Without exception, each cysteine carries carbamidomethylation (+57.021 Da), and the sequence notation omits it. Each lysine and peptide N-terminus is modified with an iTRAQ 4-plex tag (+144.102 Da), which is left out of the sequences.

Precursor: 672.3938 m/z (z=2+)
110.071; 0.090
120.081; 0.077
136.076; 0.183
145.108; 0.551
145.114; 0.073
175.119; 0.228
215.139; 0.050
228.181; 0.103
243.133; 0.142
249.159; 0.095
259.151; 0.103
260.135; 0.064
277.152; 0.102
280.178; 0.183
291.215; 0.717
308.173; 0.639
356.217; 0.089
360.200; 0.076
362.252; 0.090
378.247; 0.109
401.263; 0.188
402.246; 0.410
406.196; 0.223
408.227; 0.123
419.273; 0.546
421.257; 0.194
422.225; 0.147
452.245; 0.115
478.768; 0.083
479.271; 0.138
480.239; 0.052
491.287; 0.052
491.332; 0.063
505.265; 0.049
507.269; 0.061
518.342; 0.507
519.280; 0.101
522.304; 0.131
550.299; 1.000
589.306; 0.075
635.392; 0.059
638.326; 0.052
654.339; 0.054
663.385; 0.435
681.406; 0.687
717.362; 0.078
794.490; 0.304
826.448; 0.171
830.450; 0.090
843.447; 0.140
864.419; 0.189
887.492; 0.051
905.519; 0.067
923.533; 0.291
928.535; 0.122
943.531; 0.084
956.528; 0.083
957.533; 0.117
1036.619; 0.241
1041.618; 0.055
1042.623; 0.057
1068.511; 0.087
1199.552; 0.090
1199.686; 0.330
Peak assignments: 291.215 [y1 +K]; 419.273 [y2 +Q]; 518.342 [y3 +V]; 681.406 [y4 +Y]; 794.490 [y5 +I]; 923.533 [y6 +E]; 1036.619 [y7 +I]; 308.173 [b1 +Y]; 421.257 [b2 +I]; 550.299 [b3 +E]; 663.385 [b4 +I]; 826.448 [b5 +Y]; 401.263 [y2-H2O]; 402.246 [y2-NH3]; 905.519 [y6-H2O]; 280.178 [a1]; 522.304 [a3]; 635.392 [a4]; 215.139 [internal IE-CO]; 243.133 [internal IE]; 356.217 [internal IEI]; 406.196 [internal EIY]; 505.265 [internal EIYV]; 519.280 [internal IEIY]; 136.076 [imm(Y)]; 145.108 [cleaved tag]
Top hit: YIEIYVQK
P(correct): 0.99
Not ruled out: none in contention
Chemical formula: C59[13C]6H102N12[15N]2O16; Calculated mass: 1342.7740 Da; Precursor mass error: -0.7 ppm; Share of listed intensity explained: 68%; Bonds covered: 7 of 7; Precursor neutral mass: 1342.773 Da; Residues the ladder does not order: none

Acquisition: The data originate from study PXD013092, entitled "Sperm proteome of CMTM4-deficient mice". Material from Mus musculus was analysed. Recorded for this sample: material: sperm; itraq mix: Cmtm4 knockout and wild type. Protease used: trypsin. Run on Q Exactive.